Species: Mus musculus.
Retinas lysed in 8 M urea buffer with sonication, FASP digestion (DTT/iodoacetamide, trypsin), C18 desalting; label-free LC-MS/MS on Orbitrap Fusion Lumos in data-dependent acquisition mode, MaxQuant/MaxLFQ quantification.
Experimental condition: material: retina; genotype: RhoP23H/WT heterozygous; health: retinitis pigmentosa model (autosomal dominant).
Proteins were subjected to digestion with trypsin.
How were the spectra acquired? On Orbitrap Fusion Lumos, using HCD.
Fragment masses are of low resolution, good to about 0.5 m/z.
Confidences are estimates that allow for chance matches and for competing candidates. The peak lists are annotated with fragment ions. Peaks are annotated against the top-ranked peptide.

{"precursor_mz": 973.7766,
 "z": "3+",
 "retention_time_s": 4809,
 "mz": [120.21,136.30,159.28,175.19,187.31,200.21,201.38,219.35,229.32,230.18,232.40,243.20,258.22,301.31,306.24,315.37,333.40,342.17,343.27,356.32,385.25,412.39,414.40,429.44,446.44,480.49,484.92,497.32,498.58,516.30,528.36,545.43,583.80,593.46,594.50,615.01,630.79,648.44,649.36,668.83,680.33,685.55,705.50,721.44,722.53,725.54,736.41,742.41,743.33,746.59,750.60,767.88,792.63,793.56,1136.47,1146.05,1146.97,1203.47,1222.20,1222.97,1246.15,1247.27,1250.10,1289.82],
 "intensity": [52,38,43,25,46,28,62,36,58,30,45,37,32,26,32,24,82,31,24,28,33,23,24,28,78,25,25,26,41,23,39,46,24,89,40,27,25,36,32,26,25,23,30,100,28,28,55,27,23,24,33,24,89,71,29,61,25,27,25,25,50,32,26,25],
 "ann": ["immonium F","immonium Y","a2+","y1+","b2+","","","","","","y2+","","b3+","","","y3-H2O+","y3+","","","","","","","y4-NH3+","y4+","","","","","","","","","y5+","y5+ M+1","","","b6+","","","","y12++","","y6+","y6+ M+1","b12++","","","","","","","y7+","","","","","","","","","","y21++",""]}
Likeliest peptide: GEAYNLFEHNC[Carbamidomethyl]NTFSN[Deamidated]EVAQFLTGR
ID confidence: 30%
Alternative assignments: GEAYNLFEHN[Deamidated]C[Carbamidomethyl]NTFSNEVAQFLTGR, probability 20%; GEAYNLFEHNC[Carbamidomethyl]N[Deamidated]TFSNEVAQFLTGR, probability 10%; GEAYNLFEHNC[Carbamidomethyl]NTFSNEVAQ[Deamidated]FLTGR, probability 10%
The fragments leave the site open.